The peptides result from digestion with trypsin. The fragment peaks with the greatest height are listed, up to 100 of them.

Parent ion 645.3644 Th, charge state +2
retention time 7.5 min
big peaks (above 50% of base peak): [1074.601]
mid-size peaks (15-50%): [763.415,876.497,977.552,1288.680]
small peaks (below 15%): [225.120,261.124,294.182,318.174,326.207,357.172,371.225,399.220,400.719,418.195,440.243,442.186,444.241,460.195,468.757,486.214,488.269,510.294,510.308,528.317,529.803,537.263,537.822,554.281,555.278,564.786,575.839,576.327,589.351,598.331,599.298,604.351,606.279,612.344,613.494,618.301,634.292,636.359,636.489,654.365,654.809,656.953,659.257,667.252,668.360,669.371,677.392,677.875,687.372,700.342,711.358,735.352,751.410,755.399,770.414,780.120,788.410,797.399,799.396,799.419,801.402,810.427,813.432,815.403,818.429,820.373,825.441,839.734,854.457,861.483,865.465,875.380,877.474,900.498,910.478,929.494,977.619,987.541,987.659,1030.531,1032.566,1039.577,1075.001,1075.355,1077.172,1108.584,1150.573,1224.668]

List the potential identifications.
1. SKPTISSSIELK 99%

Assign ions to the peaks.
* 589.351 = y5
* 763.415 = y7
* 876.497 = y8
* 977.552 = y9
* 1074.601 = y10
* 788.410 = b8
* 1030.531 = b10
* 371.225 = y3-H2O
* 510.294 = b5-NH3
* 636.359 = precursor-H2O^2+
* 399.220 = internal PTIS

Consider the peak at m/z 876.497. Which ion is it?
That peak, m/z 876.497, is y8: the last 8 residues (ISSSIELK), charge 1+.

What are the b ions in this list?
b8 and b10.

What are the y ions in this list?
y5, y7, y8, y9 and y10.